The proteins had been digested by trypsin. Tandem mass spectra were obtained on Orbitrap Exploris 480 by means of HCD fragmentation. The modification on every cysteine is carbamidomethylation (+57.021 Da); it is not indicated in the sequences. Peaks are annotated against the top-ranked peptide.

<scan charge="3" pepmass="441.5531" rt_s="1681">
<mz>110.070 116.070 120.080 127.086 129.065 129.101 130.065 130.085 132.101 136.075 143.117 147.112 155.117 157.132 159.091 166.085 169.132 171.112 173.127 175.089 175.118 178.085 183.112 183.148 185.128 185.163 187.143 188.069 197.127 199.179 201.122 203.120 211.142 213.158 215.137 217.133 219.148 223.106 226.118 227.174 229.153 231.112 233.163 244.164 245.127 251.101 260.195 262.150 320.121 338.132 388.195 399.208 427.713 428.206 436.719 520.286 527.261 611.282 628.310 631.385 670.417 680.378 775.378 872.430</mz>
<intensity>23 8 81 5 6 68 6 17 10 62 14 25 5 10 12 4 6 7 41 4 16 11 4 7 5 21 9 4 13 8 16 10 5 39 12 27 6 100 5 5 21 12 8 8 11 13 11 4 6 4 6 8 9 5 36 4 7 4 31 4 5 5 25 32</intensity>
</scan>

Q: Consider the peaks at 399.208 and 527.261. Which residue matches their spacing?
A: Subtraction gives 128.053, which matches the residue mass of glutamine (Q) (128.059).

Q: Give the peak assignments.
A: 110.070 = Imm-H, 120.080 = Imm-F, 136.075 = Imm-Y, 173.127 = int(SI-CO), 175.118 = y1, 183.112 = int(SI-H2O), 183.148 = int(IP-CO), 201.122 = int(SI), 211.142 = int(IP), 217.133 = int(PF-CO), 223.106 = a2, 245.127 = int(PF), 251.101 = b2, 262.150 = y2, 320.121 = b3-H2O, 338.132 = b3, 388.195 = y6^2, 399.208 = y3, 427.713 = y7-H2O^2, 428.206 = y7-NH3^2, 436.719 = y7^2, 527.261 = y4, 611.282 = y5-NH3, 628.310 = y5, 775.378 = y6, 872.430 = y7

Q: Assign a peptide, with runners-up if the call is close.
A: SYSIPFTQHSR, 99%